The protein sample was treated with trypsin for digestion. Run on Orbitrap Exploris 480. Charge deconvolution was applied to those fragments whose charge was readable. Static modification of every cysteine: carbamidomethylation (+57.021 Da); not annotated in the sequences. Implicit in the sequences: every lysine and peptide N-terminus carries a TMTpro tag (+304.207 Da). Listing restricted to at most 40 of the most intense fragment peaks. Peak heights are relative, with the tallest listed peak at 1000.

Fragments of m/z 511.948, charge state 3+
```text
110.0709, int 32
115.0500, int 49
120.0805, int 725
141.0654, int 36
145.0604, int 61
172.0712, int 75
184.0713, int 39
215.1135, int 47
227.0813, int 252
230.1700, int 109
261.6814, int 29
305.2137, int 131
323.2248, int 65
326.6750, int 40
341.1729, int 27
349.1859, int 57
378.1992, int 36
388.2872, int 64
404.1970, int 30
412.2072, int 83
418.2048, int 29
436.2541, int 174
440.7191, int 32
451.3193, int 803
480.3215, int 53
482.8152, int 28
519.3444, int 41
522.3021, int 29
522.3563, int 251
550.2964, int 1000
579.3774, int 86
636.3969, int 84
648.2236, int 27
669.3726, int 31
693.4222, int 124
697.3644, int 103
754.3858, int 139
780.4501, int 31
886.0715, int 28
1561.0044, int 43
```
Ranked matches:
- MNFGSGGGAK - high, 99%
Elemental formula: C54[13C]14H110N14[15N]4O19S
Explained intensity: 77%
Bond coverage: 9 of 9
Measured neutral mass: 1532.822 Da
Fragment matches:
115.0500  GG internal
120.0805  imm. F
145.0604  GS internal
172.0712  GGG internal
261.6814  y2++
305.2137  cleaved tag
436.2541  b1
451.3193  y1
522.3021  a2
522.3563  y2
550.2964  b2
579.3774  y3
636.3969  y4
669.3726  a3
693.4222  y5
697.3644  b3
754.3858  b4
780.4501  y6